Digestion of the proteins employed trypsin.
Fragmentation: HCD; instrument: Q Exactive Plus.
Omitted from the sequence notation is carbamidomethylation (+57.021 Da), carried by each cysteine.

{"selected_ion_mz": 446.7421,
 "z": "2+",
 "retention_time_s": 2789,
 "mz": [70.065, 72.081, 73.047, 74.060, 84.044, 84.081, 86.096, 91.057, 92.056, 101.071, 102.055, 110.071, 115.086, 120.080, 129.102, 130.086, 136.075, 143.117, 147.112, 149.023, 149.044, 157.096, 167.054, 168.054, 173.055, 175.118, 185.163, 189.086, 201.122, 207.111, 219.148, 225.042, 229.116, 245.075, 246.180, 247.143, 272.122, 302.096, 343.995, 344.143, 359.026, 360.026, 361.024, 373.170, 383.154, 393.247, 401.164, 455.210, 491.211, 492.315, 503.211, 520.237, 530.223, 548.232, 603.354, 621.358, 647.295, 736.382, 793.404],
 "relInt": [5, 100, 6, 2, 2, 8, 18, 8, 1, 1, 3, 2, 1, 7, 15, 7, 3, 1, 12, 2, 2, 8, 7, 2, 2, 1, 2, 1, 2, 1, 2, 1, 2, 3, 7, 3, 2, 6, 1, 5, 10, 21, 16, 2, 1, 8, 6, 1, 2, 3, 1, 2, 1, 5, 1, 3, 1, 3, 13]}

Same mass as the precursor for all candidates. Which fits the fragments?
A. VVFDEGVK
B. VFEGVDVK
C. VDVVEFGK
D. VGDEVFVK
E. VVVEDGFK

D. b and y ions matched in the spectrum: 4 for A, 5 for B, 2 for C, 11 for D and 2 for E.

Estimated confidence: confident, 99%
Peak labels:
m/z 72.081: V immonium
m/z 129.102: a2
m/z 793.404: y7
m/z 147.112: y1
m/z 84.081: K-NH3 immonium
m/z 157.096: b2
m/z 393.247: y3
m/z 246.180: y2
m/z 120.080: F immonium
m/z 130.086: y1-NH3
m/z 302.096: int. GDE
m/z 401.164: b4
m/z 344.143: int. DEV
m/z 102.055: E immonium
m/z 621.358: y5
m/z 492.315: y4
m/z 245.075: int. DE
m/z 736.382: y6
m/z 247.143: int. VF
m/z 84.044: E-H2O immonium
m/z 173.055: int. GD
m/z 229.116: int. EV
m/z 272.122: b3
m/z 373.170: a4
m/z 219.148: int. VF-CO
m/z 491.211: int. DEVF
m/z 201.122: int. EV-CO
m/z 383.154: b4-H2O
m/z 647.295: b6